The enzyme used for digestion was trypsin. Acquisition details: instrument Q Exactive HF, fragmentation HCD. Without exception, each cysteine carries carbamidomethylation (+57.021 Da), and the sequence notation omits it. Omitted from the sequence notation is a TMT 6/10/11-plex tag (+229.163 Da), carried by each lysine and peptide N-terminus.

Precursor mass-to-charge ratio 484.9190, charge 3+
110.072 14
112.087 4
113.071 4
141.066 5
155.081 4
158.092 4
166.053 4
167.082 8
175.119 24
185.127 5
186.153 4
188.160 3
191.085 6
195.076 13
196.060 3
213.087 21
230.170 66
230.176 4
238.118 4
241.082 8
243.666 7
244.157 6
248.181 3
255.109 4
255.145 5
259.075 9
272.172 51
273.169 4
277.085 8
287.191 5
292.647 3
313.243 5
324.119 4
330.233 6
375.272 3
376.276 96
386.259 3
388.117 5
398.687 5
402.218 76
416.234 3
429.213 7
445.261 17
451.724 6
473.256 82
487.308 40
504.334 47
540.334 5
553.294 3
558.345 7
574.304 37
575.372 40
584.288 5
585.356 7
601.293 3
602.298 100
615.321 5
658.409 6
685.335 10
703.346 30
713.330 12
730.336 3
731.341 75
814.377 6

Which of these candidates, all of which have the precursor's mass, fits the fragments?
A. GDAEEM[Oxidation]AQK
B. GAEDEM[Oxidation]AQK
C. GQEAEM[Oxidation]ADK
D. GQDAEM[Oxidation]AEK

A fits best. Matched b and y ions by option: 8 for A, 6 for B, 3 for C and 2 for D.

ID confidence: 99%
Annotation: 602.298: b4, 376.276: y1, 473.256: b3, 402.218: b2, 731.341: b5, 230.170: tag ion, 504.334: y2, 487.308: y2-17, 575.372: y3, 574.304: a4, 703.346: a5, 445.261: a3, 713.330: b5-18, 259.075: internal EM[Oxidation]-18, 277.085: internal EM[Oxidation], 558.345: y3-17, 814.377: b6-64, 244.157: y2-17^2, 658.409: y4-64, 584.288: b4-18, 287.191: b1